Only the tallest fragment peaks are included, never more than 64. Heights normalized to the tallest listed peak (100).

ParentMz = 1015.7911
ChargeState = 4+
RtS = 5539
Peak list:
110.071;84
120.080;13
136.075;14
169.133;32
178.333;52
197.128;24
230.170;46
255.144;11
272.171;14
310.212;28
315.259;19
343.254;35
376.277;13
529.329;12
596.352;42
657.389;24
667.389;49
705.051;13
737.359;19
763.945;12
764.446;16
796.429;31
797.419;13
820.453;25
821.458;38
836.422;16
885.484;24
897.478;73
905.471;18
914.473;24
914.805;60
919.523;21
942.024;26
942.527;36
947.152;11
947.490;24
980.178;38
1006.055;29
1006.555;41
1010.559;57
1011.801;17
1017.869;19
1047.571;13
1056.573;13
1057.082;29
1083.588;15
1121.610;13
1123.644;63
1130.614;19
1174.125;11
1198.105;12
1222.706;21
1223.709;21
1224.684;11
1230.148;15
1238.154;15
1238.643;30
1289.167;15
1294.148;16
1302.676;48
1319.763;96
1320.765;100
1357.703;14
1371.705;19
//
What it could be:
  [TMT6plex]-IWQYVYSK[TMT6plex]DQLQTFSEEHPVLLTEAPLNPR | 98%
Elemental formula: C182[13C]8H289N43[15N]2O53
Precursor mass error: -3.9 ppm
Backbone bonds with an ion: 22 of 29
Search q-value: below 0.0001
Protein: Alpha-centractin (ACTR1A, P61163)
Residues: 89-118
Order taken from the database: Y6-K8, F14-E16, P26-N28, P29-R30
Labelled peaks:
272.17,y2+
596.35,y5+
667.39,y6+
796.43,y7+
897.48,y8+
1010.56,y9+
1123.64,y10+
1222.71,y11+
1319.76,y12+
343.25,b1+
529.33,b2+
657.39,b3+
820.45,b4+
919.52,b5+
763.95,b8++
821.46,b9++
885.48,b10++
942.02,b11++
1006.06,b12++
1056.57,b13++
1238.15,b16++
1302.68,b17++
914.47,b18+++
255.14,y2-NH3+
1047.57,b13-H2O++
1121.61,b14-NH3++
1294.15,b17-NH3++
315.26,a1+
169.13,internal PV-CO
197.13,internal PV
310.21,internal PVL
110.07,imm H
120.08,imm F
136.08,imm Y
230.17,tag ion
764.45,b8++ isotope
914.81,b18+++ isotope
942.53,b11++ isotope
1006.56,b12++ isotope
1057.08,b13++ isotope
1223.71,y11+ isotope
1320.77,y12+ isotope

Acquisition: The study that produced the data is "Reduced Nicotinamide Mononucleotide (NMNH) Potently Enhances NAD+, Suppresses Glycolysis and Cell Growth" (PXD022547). The sample originates from Homo sapiens. Experimental condition: material: cultured cells. Protease for the digest: trypsin. These are HCD spectra acquired on Orbitrap Fusion Lumos.